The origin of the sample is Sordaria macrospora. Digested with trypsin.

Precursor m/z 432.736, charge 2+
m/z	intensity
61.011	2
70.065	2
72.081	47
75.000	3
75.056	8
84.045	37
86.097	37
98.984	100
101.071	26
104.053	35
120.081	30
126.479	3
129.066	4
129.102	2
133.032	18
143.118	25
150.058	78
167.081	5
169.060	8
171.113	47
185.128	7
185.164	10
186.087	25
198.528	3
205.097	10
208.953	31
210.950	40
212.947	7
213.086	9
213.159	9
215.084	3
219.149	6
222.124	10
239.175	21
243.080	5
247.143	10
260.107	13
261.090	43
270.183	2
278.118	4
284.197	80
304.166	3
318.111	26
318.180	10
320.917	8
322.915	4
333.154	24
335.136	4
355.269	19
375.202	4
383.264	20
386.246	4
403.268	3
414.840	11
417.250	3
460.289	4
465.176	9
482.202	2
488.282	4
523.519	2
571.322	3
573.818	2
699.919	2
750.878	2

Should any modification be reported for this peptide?
None.

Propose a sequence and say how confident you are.
VALVFGQM [confident, 99%]

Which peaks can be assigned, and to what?
- 72.081: immonium V
- 84.045: immonium Q-NH3
- 86.097: immonium L/I
- 101.071: immonium Q
- 104.053: immonium M
- 120.081: immonium F
- 143.118: a(2)
- 150.058: y(1)
- 171.113: b(2)
- 185.128: internal AL
- 185.164: internal LV-CO
- 186.087: internal GQ
- 205.097: internal FG
- 213.159: internal LV
- 219.149: internal VF-CO
- 247.143: internal VF
- 260.107: y(2)-H2O
- 261.090: y(2)-NH3
- 278.118: y(2)
- 284.197: b(3)
- 304.166: internal VFG
- 318.111: y(3)-NH3
- 333.154: internal FGQ
- 335.136: y(3)
- 355.269: a(4)
- 383.264: b(4)
- 417.250: internal LVFG
- 465.176: y(4)-NH3
- 482.202: y(4)

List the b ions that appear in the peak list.
b2, b3 and b4.

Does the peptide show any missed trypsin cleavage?
Zero.

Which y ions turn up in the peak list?
y1, y2, y3 and y4.